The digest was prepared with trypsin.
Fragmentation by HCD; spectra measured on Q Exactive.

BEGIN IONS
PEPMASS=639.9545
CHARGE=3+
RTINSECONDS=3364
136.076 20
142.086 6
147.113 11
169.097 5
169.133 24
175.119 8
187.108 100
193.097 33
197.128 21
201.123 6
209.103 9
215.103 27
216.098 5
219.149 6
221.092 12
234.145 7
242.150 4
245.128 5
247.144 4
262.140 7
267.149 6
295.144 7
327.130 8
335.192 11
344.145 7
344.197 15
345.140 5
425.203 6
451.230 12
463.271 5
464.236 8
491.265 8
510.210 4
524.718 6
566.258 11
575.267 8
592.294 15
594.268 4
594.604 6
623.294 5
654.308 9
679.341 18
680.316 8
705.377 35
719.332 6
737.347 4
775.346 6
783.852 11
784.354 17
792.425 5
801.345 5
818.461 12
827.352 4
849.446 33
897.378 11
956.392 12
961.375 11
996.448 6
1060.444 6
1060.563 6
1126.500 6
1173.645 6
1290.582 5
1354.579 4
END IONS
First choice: GYFPVFFVC[Carbamidomethyl]M[Oxidation]TQYDK
Confidence: fairly confident, 90%
Alternatives: none
Mass error: -3.2 ppm
Matched intensity: 21%
Backbone bonds with an ion: 9 of 14
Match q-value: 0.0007
Observed mass: 1916.842 Da
Residues the ladder does not order: G1-Y2, F3-V5, T11-Q12
Matched peaks:
y1 147.113
y2 262.140
y3 425.203
y5 654.308
y6 801.345
y7 961.375
y8 1060.444
y10 1354.579
b2 221.092
y6-CH4SO 737.347
y7-CH4SO 897.378
y8-CH4SO 996.448
y10-CH4SO 1290.582
a2 193.097
imm. Y 136.076